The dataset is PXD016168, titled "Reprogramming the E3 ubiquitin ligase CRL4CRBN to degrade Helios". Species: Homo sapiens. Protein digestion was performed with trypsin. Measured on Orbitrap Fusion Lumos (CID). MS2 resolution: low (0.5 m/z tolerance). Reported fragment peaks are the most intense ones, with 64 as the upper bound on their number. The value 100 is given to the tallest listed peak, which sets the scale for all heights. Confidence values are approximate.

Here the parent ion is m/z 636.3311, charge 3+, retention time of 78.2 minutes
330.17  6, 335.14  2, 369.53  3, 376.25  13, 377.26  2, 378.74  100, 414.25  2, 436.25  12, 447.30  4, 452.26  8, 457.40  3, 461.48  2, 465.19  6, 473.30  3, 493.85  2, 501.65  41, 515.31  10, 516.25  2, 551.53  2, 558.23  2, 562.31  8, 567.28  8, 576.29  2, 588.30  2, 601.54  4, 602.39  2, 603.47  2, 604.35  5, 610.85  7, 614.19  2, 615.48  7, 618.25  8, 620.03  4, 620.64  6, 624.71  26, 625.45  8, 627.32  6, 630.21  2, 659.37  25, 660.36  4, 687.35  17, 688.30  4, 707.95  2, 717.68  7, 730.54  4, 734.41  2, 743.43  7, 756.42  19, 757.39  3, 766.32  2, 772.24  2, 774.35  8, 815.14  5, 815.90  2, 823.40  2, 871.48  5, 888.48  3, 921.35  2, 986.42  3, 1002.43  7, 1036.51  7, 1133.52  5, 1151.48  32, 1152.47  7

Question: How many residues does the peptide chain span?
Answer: It has 14 residues.

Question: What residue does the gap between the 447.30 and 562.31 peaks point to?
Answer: Difference 115.01, in line with serine (S) with formylation (residue mass 115.03).

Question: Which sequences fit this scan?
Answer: [TMT6plex]-GEATVSFDDPPS[Formyl]AK[TMT6plex] (prob. 90%)

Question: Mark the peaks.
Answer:
330.17,y4++
376.25,y1
377.26,y1 isotope
378.74,y5++
436.25,y6++
447.30,y2
562.31,y3
567.28,y8++ or b9-H2O++
576.29,b9++
588.30,b4
610.85,y9++
624.71,b10++
659.37,y4
687.35,b5
688.30,b5 isotope
756.42,y5
757.39,y5 isotope
766.32,b13++
774.35,b6
871.48,y6
986.42,y7
1036.51,b8
1151.48,b9
1152.47,b9 isotope

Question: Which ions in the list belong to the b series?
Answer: b4, b5, b6, b8, b9, b10 and b13.